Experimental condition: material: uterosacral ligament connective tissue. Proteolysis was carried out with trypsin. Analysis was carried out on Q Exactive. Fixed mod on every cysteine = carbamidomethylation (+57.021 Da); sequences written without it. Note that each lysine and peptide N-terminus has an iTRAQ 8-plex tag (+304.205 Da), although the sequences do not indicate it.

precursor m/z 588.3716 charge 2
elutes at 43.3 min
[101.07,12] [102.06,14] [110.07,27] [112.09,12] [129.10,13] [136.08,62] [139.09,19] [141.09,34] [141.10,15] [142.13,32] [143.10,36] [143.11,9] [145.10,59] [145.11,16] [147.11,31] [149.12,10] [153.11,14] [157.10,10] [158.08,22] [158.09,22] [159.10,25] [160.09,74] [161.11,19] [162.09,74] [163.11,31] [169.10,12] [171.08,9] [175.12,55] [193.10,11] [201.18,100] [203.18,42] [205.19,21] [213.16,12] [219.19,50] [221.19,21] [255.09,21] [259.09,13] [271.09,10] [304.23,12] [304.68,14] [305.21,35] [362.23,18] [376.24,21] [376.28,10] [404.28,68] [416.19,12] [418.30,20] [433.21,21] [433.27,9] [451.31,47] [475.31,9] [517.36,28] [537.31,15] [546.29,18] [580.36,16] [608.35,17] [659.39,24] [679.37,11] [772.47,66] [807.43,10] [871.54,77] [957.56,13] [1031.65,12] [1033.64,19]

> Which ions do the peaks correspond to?
y1 +R at 175.12, y5 at 433.21, y7 +II at 659.39, y8 +L at 772.47, b1 +V at 404.28, b2 +L at 517.36, y1-NH3 at 158.09, y5-NH3 at 416.19, a1 at 376.28, imm R-NH3 at 112.09

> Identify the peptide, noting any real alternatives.
VLIIGSGGR - strong

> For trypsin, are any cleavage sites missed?
None present.